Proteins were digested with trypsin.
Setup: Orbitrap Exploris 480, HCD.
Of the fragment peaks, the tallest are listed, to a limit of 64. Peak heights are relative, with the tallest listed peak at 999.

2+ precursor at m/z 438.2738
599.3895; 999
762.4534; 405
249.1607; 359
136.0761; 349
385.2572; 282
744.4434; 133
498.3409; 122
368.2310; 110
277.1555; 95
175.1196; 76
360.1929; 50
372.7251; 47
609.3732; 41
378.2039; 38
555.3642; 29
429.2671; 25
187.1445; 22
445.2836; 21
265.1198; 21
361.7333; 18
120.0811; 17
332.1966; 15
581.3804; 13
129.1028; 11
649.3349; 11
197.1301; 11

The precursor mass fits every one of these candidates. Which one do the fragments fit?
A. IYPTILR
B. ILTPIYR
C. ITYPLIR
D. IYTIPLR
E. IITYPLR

IYTIPLR, candidate D. Matched b and y ion counts: 4 for A, 2 for B, 4 for C, 7 for D and 3 for E.

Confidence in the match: 0.99
Fragment ions: 599.3895: y5 | 762.4534: y6 | 249.1607: a2 | 136.0761: immonium Y | 385.2572: y3 | 744.4434: y6-H2O | 498.3409: y4 | 368.2310: y3-NH3 | 277.1555: b2 | 175.1196: y1 | 360.1929: b3-H2O | 372.7251: y6-H2O^2 | 378.2039: b3 | 429.2671: p-H2O^2 | 265.1198: int. YT | 581.3804: y5-H2O